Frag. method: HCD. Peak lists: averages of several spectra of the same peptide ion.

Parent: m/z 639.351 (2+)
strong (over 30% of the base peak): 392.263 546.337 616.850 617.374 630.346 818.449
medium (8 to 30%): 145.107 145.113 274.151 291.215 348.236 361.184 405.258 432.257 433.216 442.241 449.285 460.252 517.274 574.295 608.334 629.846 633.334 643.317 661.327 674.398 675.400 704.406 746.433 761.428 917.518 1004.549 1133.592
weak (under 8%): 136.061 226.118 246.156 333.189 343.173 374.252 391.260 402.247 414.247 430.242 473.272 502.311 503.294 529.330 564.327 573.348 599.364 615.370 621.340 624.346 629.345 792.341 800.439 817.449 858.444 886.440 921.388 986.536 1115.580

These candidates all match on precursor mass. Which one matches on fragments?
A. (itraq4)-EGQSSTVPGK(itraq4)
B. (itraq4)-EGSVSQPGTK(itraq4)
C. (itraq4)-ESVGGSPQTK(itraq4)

(itraq4)-ESVGGSPQTK(itraq4) (C). Count the b and y ions that match: 4 for A, 10 for B and 15 for C.

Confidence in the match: 99%
What each peak is: 145.11 (intact tag), 226.12 (int PQ), 246.16 (a1), 274.15 (b1), 291.22 (y1), 333.19 (a2), 343.17 (b2-H2O), 361.18 (b2), 374.25 (y2-H2O), 392.26 (y2), 432.26 (a3), 442.24 (b3-H2O), 460.25 (b3), 502.31 (y3-H2O), 503.29 (y3-NH3), 517.27 (b4), 574.30 (b5), 599.36 (y4-H2O), 617.37 (y4), 630.35 (p-H2O²⁺), 633.33 (a6), 643.32 (b6-H2O), 661.33 (b6), 704.41 (y5), 761.43 (y6), 800.44 (y7-H2O), 818.45 (y7), 858.44 (a8), 886.44 (b8), 917.52 (y8), 986.54 (y9-H2O), 1004.55 (y9)